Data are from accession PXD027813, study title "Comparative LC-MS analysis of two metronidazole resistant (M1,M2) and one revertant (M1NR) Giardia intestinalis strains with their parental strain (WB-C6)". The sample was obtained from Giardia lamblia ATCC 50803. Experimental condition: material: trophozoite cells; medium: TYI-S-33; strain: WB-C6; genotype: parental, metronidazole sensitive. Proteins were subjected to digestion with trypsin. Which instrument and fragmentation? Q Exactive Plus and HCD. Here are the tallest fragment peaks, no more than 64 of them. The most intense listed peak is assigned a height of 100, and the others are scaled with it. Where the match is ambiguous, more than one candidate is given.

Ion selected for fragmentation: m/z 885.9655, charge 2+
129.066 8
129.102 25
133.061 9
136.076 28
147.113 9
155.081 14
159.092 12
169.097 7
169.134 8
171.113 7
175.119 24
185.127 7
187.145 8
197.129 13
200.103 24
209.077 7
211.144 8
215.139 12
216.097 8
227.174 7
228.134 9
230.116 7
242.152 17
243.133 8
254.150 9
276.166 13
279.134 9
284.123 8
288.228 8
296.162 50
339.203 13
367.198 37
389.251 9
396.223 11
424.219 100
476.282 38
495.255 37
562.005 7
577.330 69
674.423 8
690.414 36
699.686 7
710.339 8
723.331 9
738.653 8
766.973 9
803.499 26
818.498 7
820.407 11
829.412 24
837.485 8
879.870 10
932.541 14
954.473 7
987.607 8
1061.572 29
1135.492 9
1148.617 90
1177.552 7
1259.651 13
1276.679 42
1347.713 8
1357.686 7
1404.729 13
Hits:
1) [-17.0265]-QIAAGAQSEELITSLTR (confidence 99%)
Modified residues: cyclisation to pyroglutamate on the N-terminus; Calculated monoisotopic mass: 1769.9159 Da; Precursor error: +0.3 ppm; Matched intensity: 70%; Backbone bonds with an ion: 14 of 16; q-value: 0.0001; Source protein: Ankyrin repeat protein 3 (GL50803_0061564, A0A644EY11); Location: 1714-1730; Species: Giardia intestinalis; Neutral mass: 1769.916 Da; Residues whose order the peaks leave open: Q1-A3
Peak identities:
mz,ion
175.119,y1
276.166,y2
389.251,y3
476.282,y4
577.330,y5
690.414,y6
803.499,y7
932.541,y8
1061.572,y9
1148.617,y10
1276.679,y11
1347.713,y12
1404.729,y13
296.162,b3
367.198,b4
424.219,b5
495.255,b6
710.339,b8
1259.651,y11-NH3
279.134,b3-NH3
197.129,a2
339.203,a4
396.223,a5
129.066,int. AG
185.127,int. IA
187.145,int. IT-CO
200.103,int. AQ
215.139,int. IT
216.097,int. QS
227.174,int. LI
243.133,int. EL